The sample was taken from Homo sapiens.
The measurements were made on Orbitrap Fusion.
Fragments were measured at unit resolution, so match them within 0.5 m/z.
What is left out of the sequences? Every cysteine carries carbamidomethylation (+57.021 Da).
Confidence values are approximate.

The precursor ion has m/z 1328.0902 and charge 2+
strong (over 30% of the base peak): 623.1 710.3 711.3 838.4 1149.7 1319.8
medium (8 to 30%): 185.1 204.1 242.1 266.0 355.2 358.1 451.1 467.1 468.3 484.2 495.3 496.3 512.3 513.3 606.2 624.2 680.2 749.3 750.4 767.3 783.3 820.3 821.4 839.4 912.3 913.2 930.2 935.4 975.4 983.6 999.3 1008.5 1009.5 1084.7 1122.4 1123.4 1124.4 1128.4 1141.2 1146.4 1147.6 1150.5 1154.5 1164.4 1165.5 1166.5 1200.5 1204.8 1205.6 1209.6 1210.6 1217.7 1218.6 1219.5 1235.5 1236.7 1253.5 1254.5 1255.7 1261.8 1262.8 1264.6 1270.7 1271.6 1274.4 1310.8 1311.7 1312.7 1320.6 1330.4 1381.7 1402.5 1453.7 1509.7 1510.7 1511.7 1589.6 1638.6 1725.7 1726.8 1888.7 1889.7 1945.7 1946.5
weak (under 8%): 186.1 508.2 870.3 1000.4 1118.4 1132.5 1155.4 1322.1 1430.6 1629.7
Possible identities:
#1 DNQHQGSYSEGAQMNGIQPEEIGR(+10), 99%
Elemental formula: C101[13C]6H165N31[15N]4O42S | Precursor error: +0.1 ppm | Share of listed intensity explained: 54% | Bonds covered: 19 of 23 | From protein: General vesicular transport factor p115 (USO1, O60763) | Protein's organism: Homo sapiens | Observed mass: 2654.166 Da | Order not shown by the fragments: N2-Q3, G11-A12, G16-I17, P19-E20
Annotated peaks:
* 185.1 = y1 +R(+10)
* 242.1 = y2 +G
* 355.2 = y3 +I
* 484.2 = y4 +E
* 710.3 = y6 +PE
* 838.4 = y7 +Q
* 1008.5 = y9 +GI
* 1122.4 = y10 +N
* 1253.5 = y11 +M
* 1381.7 = y12 +Q
* 1509.7 = y14 +GA
* 1638.6 = y15 +E
* 1725.7 = y16 +S
* 1149.7 = y21++
* 1270.7 = y23++ +NQ
* 358.1 = b3 +DNQ
* 495.3 = b4 +H
* 623.1 = b5 +Q
* 680.2 = b6 +G
* 767.3 = b7 +S
* 930.2 = b8 +Y
* 1146.4 = b10 +SE
* 1274.4 = b12 +GA
* 1402.5 = b13 +Q
* 1945.7 = b18
* 606.2 = b5-NH3
* 749.3 = b7-H2O
* 912.3 = b8-H2O
* 913.2 = b8-NH3
* 999.3 = b9-H2O
* 1128.4 = b10-H2O
* 1629.7 = b15-H2O
* 467.1 = a4
* 1118.4 = a10
* 496.3 = b4 isotope
* 624.2 = b5 isotope
* 711.3 = y6 isotope
* 839.4 = y7 isotope
* 1009.5 = y9 isotope
* 1123.4 = y10 isotope
* 1147.6 = b10 isotope
* 1254.5 = y11 isotope
* 1510.7 = y14 isotope
* 1726.8 = y16 isotope